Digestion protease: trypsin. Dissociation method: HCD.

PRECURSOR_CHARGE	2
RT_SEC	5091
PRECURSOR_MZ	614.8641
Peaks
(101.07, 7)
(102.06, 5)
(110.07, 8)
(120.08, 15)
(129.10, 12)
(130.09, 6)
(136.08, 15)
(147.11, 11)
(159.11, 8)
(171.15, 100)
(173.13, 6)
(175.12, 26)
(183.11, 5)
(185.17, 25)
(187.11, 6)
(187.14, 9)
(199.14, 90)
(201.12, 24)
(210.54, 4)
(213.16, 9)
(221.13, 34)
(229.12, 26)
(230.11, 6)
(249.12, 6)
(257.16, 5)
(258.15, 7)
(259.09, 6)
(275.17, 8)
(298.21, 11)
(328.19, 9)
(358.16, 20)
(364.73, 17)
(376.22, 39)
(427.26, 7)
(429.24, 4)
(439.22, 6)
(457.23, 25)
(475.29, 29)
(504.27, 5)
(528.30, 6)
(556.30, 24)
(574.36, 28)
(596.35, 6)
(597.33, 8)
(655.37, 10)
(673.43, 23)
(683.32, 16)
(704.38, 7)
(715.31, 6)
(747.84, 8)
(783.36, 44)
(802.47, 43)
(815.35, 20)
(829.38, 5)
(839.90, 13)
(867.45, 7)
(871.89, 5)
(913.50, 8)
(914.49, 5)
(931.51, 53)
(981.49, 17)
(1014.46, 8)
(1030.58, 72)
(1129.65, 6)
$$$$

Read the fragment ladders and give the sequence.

The precursor sits at m/z 614.8641 with charge 2+, so the neutral mass is 1227.714 Da.

y series, read from the C-terminus, beginning at water plus a proton (19.018):
y1 147.11: +128.09 = K
y2 275.17: +128.06 = Q
y3 376.22: +101.05 = T
y4 475.29: +99.07 = V
y5 574.36: +99.07 = V
y6 673.43: +99.07 = V
y7 802.47: +129.04 = E
y8 931.51: +129.04 = perhaps E
y9 1030.58: +99.07 = V
y10 1129.65: +99.07 = V
Step from the last y ion to MH+: 99.07 = V

b series, N-terminal residue first, counted from a proton (1.007):
b2 199.14: +198.13 = perhaps V + V
b3 298.21: +99.07 = V
b4 427.26: +129.05 = perhaps E
b5 556.30: +129.04 = E
b6 655.37: +99.07 = V

These singly charged ions give only part of the sequence: VVV[gap 129.05]EVVVTQK.

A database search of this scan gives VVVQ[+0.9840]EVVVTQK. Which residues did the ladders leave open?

Q[+0.9840] accounts for the 129.05 gap (calc. 129.043).
Whole peptide: calculated 1227.707 Da, measured 1227.714.

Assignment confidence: 0.99
Peak annotations:
y1+: 147.11
y2+: 275.17
y3+: 376.22
y4+: 475.29
y5+: 574.36
y6+: 673.43
y7+: 802.47
y8+: 931.51
y9+: 1030.58
y10+: 1129.65
b2+: 199.14
b3+: 298.21
b4+: 427.26
b5+: 556.30
b6+: 655.37
y1-H2O+: 129.10
y1-NH3+: 130.09
y2-H2O+: 257.16
y2-NH3+: 258.15
y8-H2O+: 913.50
y8-NH3+: 914.49
a2+: 171.15
a5+: 528.30
internal-VT-CO: 173.13
internal-VT-H2O: 183.11
internal-VT: 201.12
internal-VQ[+0.9840]: 229.12
internal-TQ: 230.11
internal-Q[+0.9840]E: 259.09
internal-VVQ[+0.9840]: 328.19
internal-VQ[+0.9840]E: 358.16
internal-VVQ[+0.9840]E: 457.23
Imm-Q: 101.07
Imm-E: 102.06